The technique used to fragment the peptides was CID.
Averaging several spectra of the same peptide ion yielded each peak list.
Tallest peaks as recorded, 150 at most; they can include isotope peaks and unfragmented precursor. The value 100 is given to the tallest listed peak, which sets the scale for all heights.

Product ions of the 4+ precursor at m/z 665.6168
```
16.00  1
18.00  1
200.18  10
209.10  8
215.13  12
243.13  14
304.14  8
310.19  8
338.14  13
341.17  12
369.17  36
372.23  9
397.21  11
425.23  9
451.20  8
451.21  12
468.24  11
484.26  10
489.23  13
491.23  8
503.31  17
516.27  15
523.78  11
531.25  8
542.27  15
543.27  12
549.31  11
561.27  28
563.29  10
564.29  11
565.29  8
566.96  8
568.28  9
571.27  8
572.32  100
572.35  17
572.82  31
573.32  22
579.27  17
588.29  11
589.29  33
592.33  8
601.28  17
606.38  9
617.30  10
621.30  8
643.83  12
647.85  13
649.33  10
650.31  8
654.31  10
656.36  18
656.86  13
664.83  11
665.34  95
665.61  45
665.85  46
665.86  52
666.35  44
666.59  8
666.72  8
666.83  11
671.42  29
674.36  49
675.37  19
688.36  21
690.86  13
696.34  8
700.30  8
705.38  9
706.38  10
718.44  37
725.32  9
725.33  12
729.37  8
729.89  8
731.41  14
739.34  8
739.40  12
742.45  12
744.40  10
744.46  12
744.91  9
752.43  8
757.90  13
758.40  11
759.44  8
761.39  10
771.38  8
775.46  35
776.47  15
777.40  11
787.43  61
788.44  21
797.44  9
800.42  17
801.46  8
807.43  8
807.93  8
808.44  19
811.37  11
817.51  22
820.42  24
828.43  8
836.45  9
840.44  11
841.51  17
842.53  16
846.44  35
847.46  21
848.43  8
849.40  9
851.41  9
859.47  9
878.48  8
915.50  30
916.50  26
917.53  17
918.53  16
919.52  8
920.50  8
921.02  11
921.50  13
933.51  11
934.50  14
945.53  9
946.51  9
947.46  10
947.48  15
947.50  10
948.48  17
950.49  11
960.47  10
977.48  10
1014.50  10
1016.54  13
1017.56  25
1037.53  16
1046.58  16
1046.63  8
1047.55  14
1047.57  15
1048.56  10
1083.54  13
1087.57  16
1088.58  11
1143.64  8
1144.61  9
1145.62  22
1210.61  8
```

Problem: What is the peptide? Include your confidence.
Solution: AHEIQAAVLLHPSFVTVDDIKEVK (firm)

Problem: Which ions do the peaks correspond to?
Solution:
209.10,b2
338.14,b3
451.21,b4
503.31,y4
523.78,y9 2+
561.27,b5-H2O
572.32,b16 3+
579.27,b5
592.33,b11 2+
647.85,y23 4+
650.31,b6
665.61,p 4+
665.86,p 4+ isotope
729.89,y13-H2O 2+
731.41,y6
757.90,b14 2+
758.40,b14 2+ isotope
807.43,b15 2+
807.93,b15 2+ isotope
820.42,b8
828.43,y7-H2O
846.44,y7
847.46,y7 isotope
915.50,b9-H2O
916.50,b9-H2O isotope
920.50,y16 2+
921.02,y16 2+ isotope
933.51,b9
945.53,y8
1046.58,b10
1047.57,b10 isotope
1048.56,b10 2nd isotope
1145.62,y10